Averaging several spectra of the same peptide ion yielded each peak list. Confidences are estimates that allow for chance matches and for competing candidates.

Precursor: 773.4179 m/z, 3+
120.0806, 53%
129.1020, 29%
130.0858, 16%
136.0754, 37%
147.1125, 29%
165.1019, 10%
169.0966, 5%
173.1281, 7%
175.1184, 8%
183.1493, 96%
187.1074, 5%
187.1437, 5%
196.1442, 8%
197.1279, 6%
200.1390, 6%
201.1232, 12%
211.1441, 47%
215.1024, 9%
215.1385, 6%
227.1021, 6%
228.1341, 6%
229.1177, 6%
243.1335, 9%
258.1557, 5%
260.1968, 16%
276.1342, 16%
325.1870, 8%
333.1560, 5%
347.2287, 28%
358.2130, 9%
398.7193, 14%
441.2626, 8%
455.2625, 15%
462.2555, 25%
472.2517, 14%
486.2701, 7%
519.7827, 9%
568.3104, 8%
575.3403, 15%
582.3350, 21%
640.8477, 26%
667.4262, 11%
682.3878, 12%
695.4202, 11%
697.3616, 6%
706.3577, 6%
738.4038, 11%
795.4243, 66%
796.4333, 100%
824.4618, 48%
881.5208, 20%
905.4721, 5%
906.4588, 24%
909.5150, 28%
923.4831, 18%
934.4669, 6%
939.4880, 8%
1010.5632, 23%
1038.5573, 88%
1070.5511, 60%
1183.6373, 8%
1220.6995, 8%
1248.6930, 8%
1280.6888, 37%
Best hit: VDTRPINLEPIFQGYIDSLK
Certainty: confident, 99%
Monoisotopic mass: 2317.2318 Da | Bond coverage: 16 of 19
Fragment matches: [(147.1125, "y1"), (260.1968, "y2"), (347.2287, "y3"), (462.2555, "y4"), (575.3403, "y5"), (738.4038, "y6"), (795.4243, "y7"), (923.4831, "y8"), (1070.5511, "y9"), (1183.6373, "y10"), (1280.6888, "y11"), (640.8477, "y11^2"), (215.1024, "b2"), (472.2517, "b4"), (682.3878, "b6"), (796.4333, "b7"), (398.7193, "b7^2"), (909.5150, "b8"), (455.2625, "b8^2"), (1038.5573, "b9"), (519.7827, "b9^2"), (568.3104, "b10^2"), (1248.6930, "b11"), (129.1020, "y1-H2O"), (130.0858, "y1-NH3"), (905.4721, "y8-H2O"), (906.4588, "y8-NH3"), (187.1074, "a2"), (881.5208, "a8"), (1010.5632, "a9"), (1220.6995, "a11"), (173.1281, "int. SL-CO"), (183.1493, "int. PI-CO"), (200.1390, "int. IN-CO"), (201.1232, "int. SL"), (211.1441, "int. PI"), (215.1385, "int. LE-CO"), (227.1021, "int. EP"), (228.1341, "int. IN"), (229.1177, "int. ID"), (243.1335, "int. LE"), (258.1557, "int. TR"), (276.1342, "int. FQ"), (325.1870, "int. PIN"), (333.1560, "int. FQG"), (358.2130, "int. PIF"), (486.2701, "int. PIFQ"), (706.3577, "int. PIFQGY"), (120.0806, "Imm-F"), (136.0754, "Imm-Y")]

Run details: Sampled organism(s): Homo sapiens. Fragment ions were generated by HCD.